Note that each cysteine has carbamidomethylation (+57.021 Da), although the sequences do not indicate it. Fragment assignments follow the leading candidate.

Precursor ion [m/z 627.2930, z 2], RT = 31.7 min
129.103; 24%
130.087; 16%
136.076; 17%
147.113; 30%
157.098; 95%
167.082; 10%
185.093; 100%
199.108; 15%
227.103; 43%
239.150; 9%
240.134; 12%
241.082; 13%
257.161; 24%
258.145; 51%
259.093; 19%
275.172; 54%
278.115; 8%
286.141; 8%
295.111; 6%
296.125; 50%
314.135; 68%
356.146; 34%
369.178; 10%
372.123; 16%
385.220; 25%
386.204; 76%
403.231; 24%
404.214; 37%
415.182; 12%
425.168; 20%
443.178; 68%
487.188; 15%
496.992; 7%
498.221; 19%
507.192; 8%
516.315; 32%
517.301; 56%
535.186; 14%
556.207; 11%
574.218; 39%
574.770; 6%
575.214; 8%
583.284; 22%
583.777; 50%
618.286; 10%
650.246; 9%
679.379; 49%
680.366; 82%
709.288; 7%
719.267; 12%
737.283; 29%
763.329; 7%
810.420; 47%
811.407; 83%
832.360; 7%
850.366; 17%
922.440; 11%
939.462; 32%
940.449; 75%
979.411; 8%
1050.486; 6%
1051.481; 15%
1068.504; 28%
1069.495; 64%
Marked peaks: y(1)-H2O = 129.10 | y(1)-NH3 = 130.09 | imm. Y = 136.08 | y(1) = 147.11 | a(2) = 157.10 | b(2)-H2O = 167.08 | b(2) = 185.09 | int. PE-CO = 199.11 | int. PE = 227.10 | int. EE-H2O = 241.08 | y(2)-H2O = 257.16 | y(2)-NH3 = 258.15 | int. EE = 259.09 | y(2) = 275.17 | a(3) = 286.14 | int. MY = 295.11 | b(3)-H2O = 296.13 | b(3) = 314.14 | int. PEE = 356.15 | y(3)-H2O = 385.22 | y(3)-NH3 = 386.20 | y(3) = 403.23 | a(4) = 415.18 | b(4)-H2O = 425.17 | b(4) = 443.18 | int. PEEM = 487.19 | y(4) = 516.32 | b(5)-H2O = 556.21 | b(5) = 574.22 | y(9)-NH3²⁺ = 574.77 | y(9)²⁺ = 583.28 | parent-NH3²⁺ = 618.29 | int. PEEMY = 650.25 | y(5) = 679.38 | a(6) = 709.29 | b(6)-H2O = 719.27 | b(6) = 737.28 | y(6) = 810.42 | b(7)-H2O = 832.36 | b(7) = 850.37 | y(7)-NH3 = 922.44 | y(7) = 939.46 | y(8)-H2O = 1050.49 | y(8)-NH3 = 1051.48 | y(8) = 1068.50
Best hit: SPEEMYIQQK at M+1 - possible, 55% or SPEEMYIQ[Deamidated]QK - unlikely, 35%
Source protein: Beta-catenin-interacting protein 1 (CTNNBIP1, Q9NSA3); Protein positions: 10-19; Neutral mass: 1252.571 Da (M+1 peak)

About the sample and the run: The sample originates from Homo sapiens. Protease for the digest: trypsin. Fragmentation type: HCD.